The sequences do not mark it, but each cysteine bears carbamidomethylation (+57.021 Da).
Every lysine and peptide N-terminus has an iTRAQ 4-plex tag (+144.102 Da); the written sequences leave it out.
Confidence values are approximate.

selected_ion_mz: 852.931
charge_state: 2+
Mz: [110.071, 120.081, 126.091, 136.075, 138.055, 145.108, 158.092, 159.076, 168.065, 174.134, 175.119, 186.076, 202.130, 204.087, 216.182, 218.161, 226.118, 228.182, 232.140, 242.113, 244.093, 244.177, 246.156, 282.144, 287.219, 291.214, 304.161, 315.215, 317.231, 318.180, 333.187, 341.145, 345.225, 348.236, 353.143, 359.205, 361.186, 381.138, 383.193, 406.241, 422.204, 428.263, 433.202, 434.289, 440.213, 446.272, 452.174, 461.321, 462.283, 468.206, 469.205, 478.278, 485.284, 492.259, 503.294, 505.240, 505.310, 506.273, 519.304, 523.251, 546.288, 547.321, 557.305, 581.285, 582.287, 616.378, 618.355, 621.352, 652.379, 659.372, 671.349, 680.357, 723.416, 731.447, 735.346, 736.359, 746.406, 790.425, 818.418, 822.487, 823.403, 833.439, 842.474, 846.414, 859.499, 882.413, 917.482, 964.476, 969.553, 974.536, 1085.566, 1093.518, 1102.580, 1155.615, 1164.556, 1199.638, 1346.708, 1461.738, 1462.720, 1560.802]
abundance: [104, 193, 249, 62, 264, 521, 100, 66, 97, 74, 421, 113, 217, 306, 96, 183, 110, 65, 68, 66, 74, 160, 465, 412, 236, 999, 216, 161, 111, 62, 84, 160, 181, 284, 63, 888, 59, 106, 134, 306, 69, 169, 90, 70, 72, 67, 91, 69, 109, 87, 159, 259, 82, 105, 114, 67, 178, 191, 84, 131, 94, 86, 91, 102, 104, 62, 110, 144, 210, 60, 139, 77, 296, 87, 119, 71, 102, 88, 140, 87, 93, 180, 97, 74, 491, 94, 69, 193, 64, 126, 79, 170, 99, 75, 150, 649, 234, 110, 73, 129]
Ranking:
- GIFGFTDSDCIGK | 0.99
Calculated mass: 1703.8432 Da
Bonds covered: 9 of 12
Organism: Mus musculus
Matched peaks: 291.214 -> y1; 348.236 -> y2; 461.321 -> y3; 621.352 -> y4; 823.403 -> y6; 202.130 -> b1; 315.215 -> b2; 462.283 -> b3; 519.304 -> b4; 174.134 -> a1; 287.219 -> a2; 434.289 -> a3; 120.081 -> imm F; 145.108 -> whole tag

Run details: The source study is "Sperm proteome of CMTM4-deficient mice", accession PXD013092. The sample was obtained from Mus musculus. Experimental condition: material: sperm; itraq mix: Cmtm4 knockout and wild type. enzyme=trypsin. Instrument for these spectra: Q Exactive.